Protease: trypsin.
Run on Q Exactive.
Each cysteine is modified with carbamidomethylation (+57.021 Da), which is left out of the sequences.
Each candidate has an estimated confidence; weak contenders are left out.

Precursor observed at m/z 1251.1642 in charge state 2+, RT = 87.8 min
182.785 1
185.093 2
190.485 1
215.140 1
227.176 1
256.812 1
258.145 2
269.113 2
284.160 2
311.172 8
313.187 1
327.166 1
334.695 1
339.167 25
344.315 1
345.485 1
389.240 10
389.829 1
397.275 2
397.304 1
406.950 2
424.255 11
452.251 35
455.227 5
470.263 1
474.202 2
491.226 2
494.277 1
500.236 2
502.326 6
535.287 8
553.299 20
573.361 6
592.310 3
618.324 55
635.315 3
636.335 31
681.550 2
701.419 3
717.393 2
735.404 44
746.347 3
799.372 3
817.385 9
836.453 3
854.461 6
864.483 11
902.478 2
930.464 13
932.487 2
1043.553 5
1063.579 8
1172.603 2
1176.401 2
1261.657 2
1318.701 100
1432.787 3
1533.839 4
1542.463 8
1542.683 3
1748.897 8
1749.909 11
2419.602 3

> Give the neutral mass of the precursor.
In daltons, 2500.314, from (m/z − 1.00728) × 2.

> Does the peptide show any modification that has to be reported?
Yep: cyclisation to pyroglutamate on the N-terminus.

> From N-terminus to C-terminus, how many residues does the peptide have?
A total of 23 residues.

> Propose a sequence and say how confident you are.
(-17.03)-QNILTTVTDTLPSAAQYQAILEK (high)

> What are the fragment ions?
1318.70 → y(12)
735.40 → b(7)-H2O
452.25 → b(4)
636.34 → b(6)-H2O
339.17 → b(3)
553.30 → b(5)
1749.91 → y(16) iso1
424.26 → a(4)
864.48 → y(7)
389.24 → y(3)
311.17 → a(3)
535.29 → b(5)-H2O
1748.90 → y(16)
1063.58 → y(9)
502.33 → y(4)
573.36 → y(5)
854.46 → b(8)
455.23 → int(PSAAQ)
701.42 → y(6)
836.45 → b(8)-H2O
491.23 → int(AQYQ)
258.15 → y(2)-H2O
185.09 → int(PS)
327.17 → int(PSAA)
215.14 → int(LT)
313.19 → int(QAI)
227.18 → int(IL)

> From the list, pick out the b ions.
b3, b4, b5 and b8.

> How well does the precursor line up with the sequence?
Referenced to the computed m/z of 1251.1603, the error is +3.1 ppm.